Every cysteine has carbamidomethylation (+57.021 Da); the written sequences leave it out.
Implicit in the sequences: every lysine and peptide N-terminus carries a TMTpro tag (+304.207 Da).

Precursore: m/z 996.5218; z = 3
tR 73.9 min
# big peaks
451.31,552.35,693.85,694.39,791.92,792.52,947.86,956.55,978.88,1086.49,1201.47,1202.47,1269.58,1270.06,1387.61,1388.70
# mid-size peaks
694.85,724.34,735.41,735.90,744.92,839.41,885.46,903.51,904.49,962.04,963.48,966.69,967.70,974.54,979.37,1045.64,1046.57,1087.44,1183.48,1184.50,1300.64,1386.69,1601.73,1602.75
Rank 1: VTPSTIAAGGQVTLSVDSCDGDTK
Confidence: very strong
Other candidates: none close
Chemical formula: C113[13C]14H213N29[15N]4O46S; Theoretical neutral mass: 2986.5414 Da; Matched intensity: 58%; Cleavages seen: 13 of 23; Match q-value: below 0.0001; Source protein: Putative lipoprotein (KY5_7418c, A0A291QLP2); Location: 44-67; Taxon: Streptomyces formicae; Precursor neutral mass: 2986.544 Da; Order taken from the database: V1-I6, G9-V12, S18-C19, G21-D22
Interpreted peaks:
451.31	y1
552.35	y2
693.85	b12^2
724.34	y4
735.41	b13-H2O^2
744.92	b13^2
791.92	b14-H2O^2
839.41	y5
903.51	b6
904.49	b6 isotope
956.55	b7-H2O
974.54	b7
1045.64	b8
1086.49	y7
1087.44	y7 isotope
1183.48	y8-H2O
1201.47	y8
1202.47	y8 isotope
1300.64	y9
1386.69	b12
1387.61	y10
1388.70	y10 isotope
1601.73	y12
1602.75	y12 isotope

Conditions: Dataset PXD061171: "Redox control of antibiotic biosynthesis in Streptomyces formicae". This sample is of Streptomyces formicae origin. Experimental condition: material: whole-cell biomass; medium: SFM agar; time: 5 days growth. Proteins were digested with trypsin. MS/MS on Orbitrap Eclipse, fragmentation by CID. MS2 resolution: low (0.5 m/z tolerance).